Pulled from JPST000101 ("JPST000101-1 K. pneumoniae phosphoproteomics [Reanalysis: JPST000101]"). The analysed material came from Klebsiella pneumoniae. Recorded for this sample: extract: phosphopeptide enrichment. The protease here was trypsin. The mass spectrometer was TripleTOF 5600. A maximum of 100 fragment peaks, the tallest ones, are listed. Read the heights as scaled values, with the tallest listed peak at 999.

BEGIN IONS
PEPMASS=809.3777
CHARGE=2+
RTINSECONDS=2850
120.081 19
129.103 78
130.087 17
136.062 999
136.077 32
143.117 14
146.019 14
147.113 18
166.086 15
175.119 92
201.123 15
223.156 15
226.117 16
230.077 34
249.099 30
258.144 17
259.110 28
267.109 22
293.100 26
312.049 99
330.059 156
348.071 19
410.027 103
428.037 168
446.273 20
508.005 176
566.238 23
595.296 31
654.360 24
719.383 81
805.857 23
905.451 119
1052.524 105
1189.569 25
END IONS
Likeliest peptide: DGGAQHFADC[Carbamidomethyl]ISAIR (prob. 0.99)
Modifications: carbamidomethylation on C10
Calculated monoisotopic mass: 1616.7365 Da
Explained intensity: 21%
Cleavages seen: 7 of 14
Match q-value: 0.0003
Species: Klebsiella pneumoniae
Observed mass: 1616.741 Da
Order not fixed by the main ion series: D1-G3, A4-Q5, A8-D9, C10-I11, S12-I14
Fragment ions: Imm-F = 120.081; y1 = 175.119; b3 = 230.077; y4 = 446.273; b6 = 566.238; y10++ = 595.296; y6 = 719.383; y8 = 905.451; y9 = 1052.524; y10 = 1189.569